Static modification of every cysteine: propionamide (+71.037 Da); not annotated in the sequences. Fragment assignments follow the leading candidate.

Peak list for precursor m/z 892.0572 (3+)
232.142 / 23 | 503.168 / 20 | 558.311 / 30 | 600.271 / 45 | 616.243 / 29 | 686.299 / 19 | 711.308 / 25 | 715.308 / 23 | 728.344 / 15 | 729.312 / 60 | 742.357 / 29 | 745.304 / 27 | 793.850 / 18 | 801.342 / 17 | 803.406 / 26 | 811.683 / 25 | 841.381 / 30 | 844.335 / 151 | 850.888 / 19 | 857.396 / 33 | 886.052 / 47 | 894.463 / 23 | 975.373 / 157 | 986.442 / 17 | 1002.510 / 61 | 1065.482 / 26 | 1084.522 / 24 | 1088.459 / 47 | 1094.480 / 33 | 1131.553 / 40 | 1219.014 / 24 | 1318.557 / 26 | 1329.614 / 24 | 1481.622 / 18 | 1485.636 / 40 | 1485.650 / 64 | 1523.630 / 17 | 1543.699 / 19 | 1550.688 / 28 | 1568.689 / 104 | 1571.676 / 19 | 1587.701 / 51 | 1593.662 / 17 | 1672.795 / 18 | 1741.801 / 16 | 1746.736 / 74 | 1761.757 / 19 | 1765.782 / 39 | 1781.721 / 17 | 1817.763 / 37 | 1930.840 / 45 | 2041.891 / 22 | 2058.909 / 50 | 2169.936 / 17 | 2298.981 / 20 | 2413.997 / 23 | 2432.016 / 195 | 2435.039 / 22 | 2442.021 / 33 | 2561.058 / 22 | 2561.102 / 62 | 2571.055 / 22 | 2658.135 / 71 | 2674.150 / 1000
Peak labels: 2674.150 [precursor], 2432.016 [y20], 975.373 [y8], 844.335 [y7], 1568.689 [b13-H2O], 1746.736 [y14], 1485.650 [b12], 729.312 [y6], 2058.909 [y17], 886.052 [precursor-H2O+++], 1088.459 [y9], 600.271 [y5], 1930.840 [y16], 1817.763 [y15], 1094.480 [y18++], 857.396 [b7], 841.381 [b14-H2O++], 616.243 [b5], 1318.557 [y11], 1065.482 [b9], 711.308 [y6-H2O], 2413.997 [y20-H2O], 232.142 [y2], 2041.891 [y17-NH3], 2561.058 [y21], 2298.981 [y19-H2O], 1481.622 [y12], 793.850 [b13++], 2169.936 [y18-H2O]
Suggested sequence: LEDEEQLAHQYETIMDECGHGR (confident)
Modifications: only the fixed ones; Mass error: +2.3 ppm; Precursor neutral mass: 2673.150 Da

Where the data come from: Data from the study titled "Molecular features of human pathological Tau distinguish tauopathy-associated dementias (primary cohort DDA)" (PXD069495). Biological source: Homo sapiens. Conditions of this sample: material: cerebral cortex; clinical group: chronic traumatic encephalopathy; extract: sarkosyl-insoluble fraction. The digestion used trypsin. Spectra from timsTOF Pro.